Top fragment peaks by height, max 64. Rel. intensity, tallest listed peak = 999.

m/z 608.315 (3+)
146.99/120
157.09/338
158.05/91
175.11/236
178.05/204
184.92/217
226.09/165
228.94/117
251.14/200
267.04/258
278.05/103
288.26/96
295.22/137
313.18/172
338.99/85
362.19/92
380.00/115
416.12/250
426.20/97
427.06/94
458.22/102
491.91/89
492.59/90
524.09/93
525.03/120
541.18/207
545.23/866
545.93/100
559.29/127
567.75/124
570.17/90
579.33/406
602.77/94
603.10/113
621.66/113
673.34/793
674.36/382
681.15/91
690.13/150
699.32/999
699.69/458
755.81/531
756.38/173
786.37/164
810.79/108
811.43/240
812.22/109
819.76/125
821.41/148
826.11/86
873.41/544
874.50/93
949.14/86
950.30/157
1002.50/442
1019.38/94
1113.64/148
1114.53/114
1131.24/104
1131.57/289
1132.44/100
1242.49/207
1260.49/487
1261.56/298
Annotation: {"y1 +R": 175.11, "y2 +L": 288.26, "y3 +Q": 416.12, "y4 +E": 545.23, "y5 +K": 673.34, "y6 +L": 786.37, "y7 +S": 873.41, "y8 +E": 1002.50, "y9 +E": 1131.57, "y10 +E": 1260.49, "y11++ +H": 699.32, "y12++ +L": 755.81, "y13++ +Q": 819.76, "y14+++ +P": 579.33, "b2 +SP": 184.92, "b3 +Q": 313.18, "b4 +L": 426.20, "b7 +HEE": 821.41, "b8 +E": 950.30, "b9-H2O": 1019.38, "a2 or y1-H2O": 157.09, "y5 13C": 674.36, "y7 13C": 874.50, "y9 13C": 1132.44, "y10 13C": 1261.56}
Sequence: SPQLHEEESLKEQLR
Estimated probability: 0.99
Mods: none
Monoisotopic mass: 1821.9221 Da
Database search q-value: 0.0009
Specificity: one end was not made by the enzyme
Stretches of unproven order: none

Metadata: Digested with trypsin. Precursors were fragmented using HCD. Fragments were measured at unit resolution, so match them within 0.5 m/z.